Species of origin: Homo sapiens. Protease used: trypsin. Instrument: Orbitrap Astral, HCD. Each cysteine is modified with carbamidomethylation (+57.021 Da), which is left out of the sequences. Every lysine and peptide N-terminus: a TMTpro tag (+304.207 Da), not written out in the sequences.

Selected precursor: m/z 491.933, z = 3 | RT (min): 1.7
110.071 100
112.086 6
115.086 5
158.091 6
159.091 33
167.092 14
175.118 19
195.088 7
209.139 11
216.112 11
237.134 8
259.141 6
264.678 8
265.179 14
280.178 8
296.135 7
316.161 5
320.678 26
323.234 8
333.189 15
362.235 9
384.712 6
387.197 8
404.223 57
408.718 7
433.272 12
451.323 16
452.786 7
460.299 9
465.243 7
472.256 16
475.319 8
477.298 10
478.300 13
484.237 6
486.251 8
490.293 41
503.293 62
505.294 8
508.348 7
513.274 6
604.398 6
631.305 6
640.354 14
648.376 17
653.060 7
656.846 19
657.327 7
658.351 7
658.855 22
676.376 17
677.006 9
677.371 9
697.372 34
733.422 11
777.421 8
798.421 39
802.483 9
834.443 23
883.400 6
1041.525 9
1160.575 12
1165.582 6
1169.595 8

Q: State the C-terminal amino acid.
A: That is arginine (R).

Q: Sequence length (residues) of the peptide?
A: A total of 12 residues.

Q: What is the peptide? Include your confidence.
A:
1. GAGWTGHVAGTR: 99%

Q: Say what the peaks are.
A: 175.118 (y1+), 333.189 (y3+), 404.223 (y4+), 503.293 (y5+), 640.354 (y6+), 320.678 (y6++), 697.372 (y7+), 798.421 (y8+), 1041.525 (y10+), 362.235 (b1+), 433.272 (b2+), 490.293 (b3+), 676.376 (b4+), 777.421 (b5+), 834.443 (b6+), 486.251 (b7++), 158.091 (y1-NH3+), 259.141 (y2-NH3+), 316.161 (y3-NH3+), 387.197 (y4-NH3+), 484.237 (y9-NH3++), 648.376 (a4+), 167.092 (internal GH-CO), 195.088 (internal GH), 209.139 (internal HV-CO), 237.134 (internal HV), 296.135 (internal TGH), 110.071 (H immonium), 112.086 (R-NH3 immonium), 159.091 (W immonium)

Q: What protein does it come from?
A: Nicotinate-nucleotide pyrophosphorylase [carboxylating] (QPRT, Q15274), residues 127 to 138.